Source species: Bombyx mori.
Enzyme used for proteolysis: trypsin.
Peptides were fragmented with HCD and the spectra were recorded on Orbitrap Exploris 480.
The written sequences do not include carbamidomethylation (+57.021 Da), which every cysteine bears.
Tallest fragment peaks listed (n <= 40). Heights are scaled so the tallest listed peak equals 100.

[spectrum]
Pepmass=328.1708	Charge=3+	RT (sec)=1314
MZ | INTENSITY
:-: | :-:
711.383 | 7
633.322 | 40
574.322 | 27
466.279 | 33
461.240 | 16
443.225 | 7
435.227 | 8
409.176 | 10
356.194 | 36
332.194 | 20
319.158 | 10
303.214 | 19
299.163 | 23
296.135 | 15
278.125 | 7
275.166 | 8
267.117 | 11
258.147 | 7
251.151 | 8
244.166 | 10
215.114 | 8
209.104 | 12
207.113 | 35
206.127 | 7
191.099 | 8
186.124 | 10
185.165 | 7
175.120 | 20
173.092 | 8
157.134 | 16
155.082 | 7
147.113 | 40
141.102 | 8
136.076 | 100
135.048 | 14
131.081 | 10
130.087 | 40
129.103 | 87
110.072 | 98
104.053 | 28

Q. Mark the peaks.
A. 110.07 H immonium | 129.10 y1-18 | 130.09 y1-17 | 147.11 y1 | 173.09 a2 | 258.15 y3-17 | 278.13 internal SAH-18 | 296.14 internal SAH | 332.19 y4 | 356.19 y7^2+ | 435.23 y9^2+ | 443.23 y5-18 | 461.24 y5 | 574.32 y6 | 711.38 y7

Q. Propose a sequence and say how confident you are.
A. [Acetyl]-ASAHLEGGAK [probable, 85%]

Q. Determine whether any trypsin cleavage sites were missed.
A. None.

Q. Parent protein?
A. Glyceraldehyde-3-phosphate dehydrogenase (BmGAPDH, Q1EPM0), residues 105 to 114 (other genes whose proteins hold it: 2).

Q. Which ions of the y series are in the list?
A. y1, y4, y5, y6, y7 and y9.

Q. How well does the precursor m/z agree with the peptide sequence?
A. The error is +2.7 ppm relative to the theoretical m/z of 328.1699.